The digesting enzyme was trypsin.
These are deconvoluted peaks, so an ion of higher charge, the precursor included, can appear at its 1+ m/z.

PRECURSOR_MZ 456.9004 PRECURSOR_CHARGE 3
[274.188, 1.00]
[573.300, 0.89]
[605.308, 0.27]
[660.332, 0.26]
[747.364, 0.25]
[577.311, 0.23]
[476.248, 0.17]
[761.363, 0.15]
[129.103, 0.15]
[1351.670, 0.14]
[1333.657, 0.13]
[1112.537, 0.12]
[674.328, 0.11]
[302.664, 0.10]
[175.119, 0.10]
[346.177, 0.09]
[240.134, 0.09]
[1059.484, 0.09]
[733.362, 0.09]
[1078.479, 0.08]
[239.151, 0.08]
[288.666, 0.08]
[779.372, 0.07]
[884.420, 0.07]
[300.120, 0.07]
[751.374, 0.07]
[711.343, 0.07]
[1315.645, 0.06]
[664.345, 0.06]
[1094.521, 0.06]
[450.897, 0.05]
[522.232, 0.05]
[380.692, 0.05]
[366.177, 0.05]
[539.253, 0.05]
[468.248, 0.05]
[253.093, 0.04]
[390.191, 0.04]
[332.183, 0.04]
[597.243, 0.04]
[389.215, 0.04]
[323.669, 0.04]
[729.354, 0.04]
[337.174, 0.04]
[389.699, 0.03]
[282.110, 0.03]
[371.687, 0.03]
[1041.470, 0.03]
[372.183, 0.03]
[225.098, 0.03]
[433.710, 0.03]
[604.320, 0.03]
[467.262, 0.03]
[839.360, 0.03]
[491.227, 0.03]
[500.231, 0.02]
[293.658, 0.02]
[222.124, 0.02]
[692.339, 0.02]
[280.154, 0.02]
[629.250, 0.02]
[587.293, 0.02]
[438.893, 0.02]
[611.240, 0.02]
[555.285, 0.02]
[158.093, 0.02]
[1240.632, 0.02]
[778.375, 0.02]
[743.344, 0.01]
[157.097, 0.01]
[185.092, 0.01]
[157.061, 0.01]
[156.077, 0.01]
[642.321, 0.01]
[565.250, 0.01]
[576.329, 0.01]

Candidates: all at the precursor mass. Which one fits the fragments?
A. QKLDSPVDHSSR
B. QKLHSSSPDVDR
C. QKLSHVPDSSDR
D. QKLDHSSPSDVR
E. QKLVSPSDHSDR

Pick D, QKLDHSSPSDVR. Match counts for b and y ions: 5 for A, 5 for B, 4 for C, 11 for D and 4 for E.

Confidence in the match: 0.99
Matched peaks: 175.119 (y1), 274.188 (y2), 389.215 (y3), 476.248 (y4), 573.300 (y5), 660.332 (y6), 747.364 (y7), 884.420 (y8), 500.231 (y9²⁺), 1112.537 (y10), 1240.632 (y11), 158.093 (y1-NH3), 555.285 (y5-H2O), 642.321 (y6-H2O), 729.354 (y7-H2O), 433.710 (y8-H2O²⁺), 491.227 (y9-H2O²⁺), 1094.521 (y10-H2O), 239.151 (b2-H2O), 240.134 (b2-NH3), 467.262 (b4-H2O), 468.248 (b4-NH3), 604.320 (b5-H2O), 605.308 (b5-NH3), 302.664 (b5-H2O²⁺), 692.339 (b6-NH3), 346.177 (b6-H2O²⁺), 779.372 (b7-NH3), 389.699 (b7-H2O²⁺), 390.191 (b7-NH3²⁺), 1078.479 (b10-NH3), 539.253 (b10-H2O²⁺), 450.897 (precursor-H2O³⁺), 157.097 (internal SP-CO), 185.092 (internal SP), 225.098 (internal HS), 253.093 (internal DH), 282.110 (internal PSD-H2O), 300.120 (internal PSD), 366.177 (internal LDH)